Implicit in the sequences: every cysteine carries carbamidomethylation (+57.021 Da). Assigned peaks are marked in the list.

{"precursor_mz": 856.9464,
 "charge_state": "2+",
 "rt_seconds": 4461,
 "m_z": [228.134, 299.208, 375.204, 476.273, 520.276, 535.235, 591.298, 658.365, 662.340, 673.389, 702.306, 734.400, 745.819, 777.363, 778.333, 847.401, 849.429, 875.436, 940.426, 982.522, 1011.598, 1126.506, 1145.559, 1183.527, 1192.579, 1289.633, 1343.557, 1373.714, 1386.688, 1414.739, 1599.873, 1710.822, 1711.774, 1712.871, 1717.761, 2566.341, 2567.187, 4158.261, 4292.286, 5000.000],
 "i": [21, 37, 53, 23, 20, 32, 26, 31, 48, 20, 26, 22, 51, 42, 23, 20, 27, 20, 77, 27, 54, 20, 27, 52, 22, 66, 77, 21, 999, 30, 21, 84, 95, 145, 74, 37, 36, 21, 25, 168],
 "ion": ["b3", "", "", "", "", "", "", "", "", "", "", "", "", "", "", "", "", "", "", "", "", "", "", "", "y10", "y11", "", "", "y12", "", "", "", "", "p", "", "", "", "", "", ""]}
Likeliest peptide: GLGVPPGLCLVCVSER
Probability: 90%
Next best: -
Modified residues: only the fixed ones | Formula: C73H125N21O22S2 | Calculated monoisotopic mass: 1711.8749 Da | Mass error: +1.9 ppm | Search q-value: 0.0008

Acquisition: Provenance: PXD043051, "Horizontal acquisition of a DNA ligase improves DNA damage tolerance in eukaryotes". The sample was taken from Adineta vaga. Recorded for this sample: material: whole animal soluble protein extract. Proteins were digested with trypsin. Recorded on timsTOF Pro.